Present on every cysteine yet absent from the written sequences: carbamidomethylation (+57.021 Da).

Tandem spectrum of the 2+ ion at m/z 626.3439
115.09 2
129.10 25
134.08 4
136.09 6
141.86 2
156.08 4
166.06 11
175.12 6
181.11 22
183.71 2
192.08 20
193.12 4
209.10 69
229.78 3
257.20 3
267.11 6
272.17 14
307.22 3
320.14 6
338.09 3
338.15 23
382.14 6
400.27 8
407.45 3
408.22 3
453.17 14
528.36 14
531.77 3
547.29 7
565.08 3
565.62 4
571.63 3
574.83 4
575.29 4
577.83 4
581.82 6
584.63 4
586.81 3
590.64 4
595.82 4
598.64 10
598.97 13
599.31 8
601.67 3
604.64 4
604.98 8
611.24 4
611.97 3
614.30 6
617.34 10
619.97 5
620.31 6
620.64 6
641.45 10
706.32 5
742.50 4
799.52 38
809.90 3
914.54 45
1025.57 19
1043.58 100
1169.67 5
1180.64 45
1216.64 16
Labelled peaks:
- y_1+, 175.12
- y_2+, 272.17
- y_3+, 400.27
- y_4+, 528.36
- y_5+, 641.45
- y_6+, 742.50
- y_7+, 799.52
- y_8+, 914.54
- y_9+, 1043.58
- y_10+, 1180.64
- b_2+, 209.10
- b_3+, 338.15
- b_4+, 453.17
- b_6+, 611.24
- y_9-H2O+, 1025.57
- y_10-H2O++, 581.82
- b_3-H2O+, 320.14
- b_7-H2O+, 706.32
- a_2+, 181.11
- precursor-H2O++, 617.34
- int(KK), 257.20
- int(HE), 267.11
- int(HED), 382.14
Candidates, best first:
1. AHEDGTIKKPR (99%)
Elemental formula: C53H90N18O17
Theoretical neutral mass: 1250.6731 Da
Precursor mass error: +0.1 ppm
Intensity explained: 67%
Source protein: non-specific serine/threonine protein kinase (C08F8.6, Q17825)
Observed mass: 1250.673 Da
Termini: one end was not made by the enzyme
Residues whose order the peaks leave open: none

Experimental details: Taxonomy: Caenorhabditis elegans. The sample: strain: syp-4::ha(ie29); gfp::cosa-1(meIs8); genotype: HA-tagged SYP-4, GFP-tagged COSA-1; material: meiotic nuclei from germline; time: young adult (48 hours after L1); medium: peptone-enriched nematode growth medium with E. coli OP50; treatment: bait: anti-HA antibody (SYP-4::HA); extract: anti-HA immunoprecipitation, in-gel digestion. The digestion used chymotrypsin.